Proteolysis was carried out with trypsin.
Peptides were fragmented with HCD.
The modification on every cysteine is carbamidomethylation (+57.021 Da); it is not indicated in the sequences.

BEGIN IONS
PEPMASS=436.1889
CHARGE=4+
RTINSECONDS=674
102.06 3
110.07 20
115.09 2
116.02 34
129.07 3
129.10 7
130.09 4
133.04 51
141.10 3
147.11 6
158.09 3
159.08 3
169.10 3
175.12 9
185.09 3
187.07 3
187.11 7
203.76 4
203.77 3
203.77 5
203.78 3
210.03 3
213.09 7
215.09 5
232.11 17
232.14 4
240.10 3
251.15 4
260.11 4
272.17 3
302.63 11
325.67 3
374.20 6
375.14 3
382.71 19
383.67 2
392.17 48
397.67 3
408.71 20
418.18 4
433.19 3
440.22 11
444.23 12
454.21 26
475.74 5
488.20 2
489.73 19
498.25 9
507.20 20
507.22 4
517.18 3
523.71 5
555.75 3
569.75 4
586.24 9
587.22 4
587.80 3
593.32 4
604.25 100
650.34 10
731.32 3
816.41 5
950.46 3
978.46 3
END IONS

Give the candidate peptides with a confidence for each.
LHRGEGPCACPDCGR (confident, 99%)

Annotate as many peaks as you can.
604.25: y5, 133.04: immonium C(cam), 392.17: y3, 454.21: b8 2+, 110.07: immonium H, 507.20: y4, 489.73: b9 2+, 302.63: y5 2+, 650.34: b6, 586.24: y5-H2O, 175.12: y1, 213.09: int. PD, 374.20: b7 2+, 593.32: b5, 232.14: y2, 251.15: b2, 587.22: y5-NH3, 569.75: b10 2+, 158.09: y1-NH3, 325.67: b6 2+, 978.46: b9, 102.06: immonium E, 375.14: y3-NH3, 159.08: int. GE-CO, 950.46: a9, 185.09: int. PD-CO, 187.07: int. GE

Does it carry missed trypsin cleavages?
Yes; the enzyme missed 1, after R3.